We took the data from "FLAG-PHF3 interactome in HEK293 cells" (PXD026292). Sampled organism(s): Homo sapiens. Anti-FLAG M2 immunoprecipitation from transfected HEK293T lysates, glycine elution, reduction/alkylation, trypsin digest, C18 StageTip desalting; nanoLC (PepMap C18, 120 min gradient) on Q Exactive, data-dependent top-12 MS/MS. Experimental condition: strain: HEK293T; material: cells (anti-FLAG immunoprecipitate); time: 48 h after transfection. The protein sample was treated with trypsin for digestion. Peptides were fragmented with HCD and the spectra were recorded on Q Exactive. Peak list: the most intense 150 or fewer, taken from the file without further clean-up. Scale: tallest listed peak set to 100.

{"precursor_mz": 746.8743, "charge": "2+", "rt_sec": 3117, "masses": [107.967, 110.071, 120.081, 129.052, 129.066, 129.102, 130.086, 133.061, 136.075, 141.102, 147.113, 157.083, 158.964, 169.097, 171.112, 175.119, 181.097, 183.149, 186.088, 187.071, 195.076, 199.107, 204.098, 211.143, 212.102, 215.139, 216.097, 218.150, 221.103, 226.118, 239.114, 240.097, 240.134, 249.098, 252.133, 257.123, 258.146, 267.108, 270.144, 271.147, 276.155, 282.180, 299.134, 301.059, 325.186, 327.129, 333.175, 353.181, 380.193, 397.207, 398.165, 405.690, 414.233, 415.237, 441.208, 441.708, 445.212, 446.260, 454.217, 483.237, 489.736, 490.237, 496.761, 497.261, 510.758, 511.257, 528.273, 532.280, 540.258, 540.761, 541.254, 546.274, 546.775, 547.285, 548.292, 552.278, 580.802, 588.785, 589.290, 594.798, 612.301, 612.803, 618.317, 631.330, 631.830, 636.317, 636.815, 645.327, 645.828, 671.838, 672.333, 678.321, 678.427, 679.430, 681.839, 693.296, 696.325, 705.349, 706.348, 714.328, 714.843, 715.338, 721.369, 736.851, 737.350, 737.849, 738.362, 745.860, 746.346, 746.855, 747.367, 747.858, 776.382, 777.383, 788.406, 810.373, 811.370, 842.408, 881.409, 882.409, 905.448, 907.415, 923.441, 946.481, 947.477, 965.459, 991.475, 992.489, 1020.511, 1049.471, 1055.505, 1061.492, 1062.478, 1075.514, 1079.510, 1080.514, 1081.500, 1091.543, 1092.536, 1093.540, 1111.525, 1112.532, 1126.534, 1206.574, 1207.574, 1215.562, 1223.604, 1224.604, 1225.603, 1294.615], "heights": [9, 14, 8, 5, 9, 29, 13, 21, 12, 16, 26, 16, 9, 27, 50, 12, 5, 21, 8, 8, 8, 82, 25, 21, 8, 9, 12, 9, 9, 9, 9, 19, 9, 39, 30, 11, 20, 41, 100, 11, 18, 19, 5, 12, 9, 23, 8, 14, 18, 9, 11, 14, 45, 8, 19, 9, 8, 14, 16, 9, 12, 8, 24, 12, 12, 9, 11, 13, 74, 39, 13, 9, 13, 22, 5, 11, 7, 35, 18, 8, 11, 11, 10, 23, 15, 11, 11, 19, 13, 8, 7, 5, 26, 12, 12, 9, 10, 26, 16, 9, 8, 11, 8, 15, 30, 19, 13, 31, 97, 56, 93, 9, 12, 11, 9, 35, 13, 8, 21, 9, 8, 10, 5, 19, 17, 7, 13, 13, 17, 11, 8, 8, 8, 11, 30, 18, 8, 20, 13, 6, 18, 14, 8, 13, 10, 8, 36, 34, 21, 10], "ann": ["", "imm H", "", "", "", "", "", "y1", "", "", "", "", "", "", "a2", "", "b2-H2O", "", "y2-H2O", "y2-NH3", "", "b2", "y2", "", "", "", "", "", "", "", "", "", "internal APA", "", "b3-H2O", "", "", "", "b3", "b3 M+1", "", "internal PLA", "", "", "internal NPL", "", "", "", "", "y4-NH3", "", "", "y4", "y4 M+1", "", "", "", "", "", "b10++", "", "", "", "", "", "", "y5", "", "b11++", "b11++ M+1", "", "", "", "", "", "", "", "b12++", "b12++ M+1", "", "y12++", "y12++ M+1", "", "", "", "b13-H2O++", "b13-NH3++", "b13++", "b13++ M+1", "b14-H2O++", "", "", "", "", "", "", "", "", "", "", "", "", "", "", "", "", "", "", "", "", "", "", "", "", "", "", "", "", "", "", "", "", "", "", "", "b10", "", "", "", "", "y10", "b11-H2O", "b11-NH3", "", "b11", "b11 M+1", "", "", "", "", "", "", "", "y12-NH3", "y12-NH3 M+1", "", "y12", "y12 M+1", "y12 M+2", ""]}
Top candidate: TPAPATTTSHNPLAN
P(correct): 0.99
PTMs: none
Monoisotopic mass: 1491.7318 Da
Precursor error: +1.5 ppm
Backbone bonds with an ion: 8 of 14
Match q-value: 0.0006
Protein match: Regulation of nuclear pre-mRNA domain-containing protein 2 (RPRD2, Q5VT52)
Location: 495-509
Measured neutral mass: 1491.734 Da
Order taken from the database: T1-P2, P4-A5, T6-H10